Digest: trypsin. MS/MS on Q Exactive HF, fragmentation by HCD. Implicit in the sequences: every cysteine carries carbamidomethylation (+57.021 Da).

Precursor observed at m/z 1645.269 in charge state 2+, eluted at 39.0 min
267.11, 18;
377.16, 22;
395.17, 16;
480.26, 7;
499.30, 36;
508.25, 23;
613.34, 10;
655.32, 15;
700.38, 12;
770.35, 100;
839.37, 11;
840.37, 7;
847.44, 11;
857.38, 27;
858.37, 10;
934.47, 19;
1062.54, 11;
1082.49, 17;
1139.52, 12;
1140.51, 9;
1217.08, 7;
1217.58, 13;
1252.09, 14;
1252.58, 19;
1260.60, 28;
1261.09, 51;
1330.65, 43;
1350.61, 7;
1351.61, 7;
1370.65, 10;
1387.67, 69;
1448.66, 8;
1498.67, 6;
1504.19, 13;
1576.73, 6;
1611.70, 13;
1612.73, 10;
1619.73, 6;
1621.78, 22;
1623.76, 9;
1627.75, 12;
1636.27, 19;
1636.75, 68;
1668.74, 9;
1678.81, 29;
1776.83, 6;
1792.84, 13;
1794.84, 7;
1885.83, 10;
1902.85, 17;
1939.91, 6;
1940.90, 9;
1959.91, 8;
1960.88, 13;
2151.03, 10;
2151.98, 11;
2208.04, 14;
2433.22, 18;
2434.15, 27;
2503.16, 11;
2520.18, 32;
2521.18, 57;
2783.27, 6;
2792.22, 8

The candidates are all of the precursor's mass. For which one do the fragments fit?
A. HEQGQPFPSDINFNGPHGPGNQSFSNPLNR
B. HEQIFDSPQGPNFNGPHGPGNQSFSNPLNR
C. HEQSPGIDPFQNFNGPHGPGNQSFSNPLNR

B
Counting the matched b and y ions gives 20 for A, 30 for B and 20 for C.

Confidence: 99%
Fragment annotation: [(267.11, "b2"), (377.16, "b3-18"), (395.17, "b3"), (480.26, "a4"), (499.30, "y4"), (508.25, "b4"), (613.34, "y5"), (655.32, "b5"), (700.38, "y6"), (770.35, "b6"), (839.37, "b7-18"), (847.44, "y7"), (857.38, "b7"), (934.47, "y8"), (1062.54, "y9"), (1082.49, "b9"), (1139.52, "b10"), (1217.08, "y23^2"), (1217.58, "y23^2 M+1"), (1252.09, "y24-17^2"), (1260.60, "y24^2"), (1261.09, "y24^2 M+1"), (1330.65, "y12"), (1350.61, "b12"), (1351.61, "b12 M+1"), (1370.65, "y13-17"), (1387.67, "y13"), (1576.73, "y29^2"), (1611.70, "b14"), (1621.78, "y15"), (1636.27, "precursor-18^2"), (1636.75, "precursor-17^2"), (1668.74, "b15"), (1678.81, "y16"), (1792.84, "y17"), (1885.83, "b17-17"), (1902.85, "b17"), (1939.91, "y18"), (1940.90, "y18 M+1"), (2151.03, "y20"), (2208.04, "y21"), (2503.16, "y24-17"), (2520.18, "y24"), (2521.18, "y24 M+1")]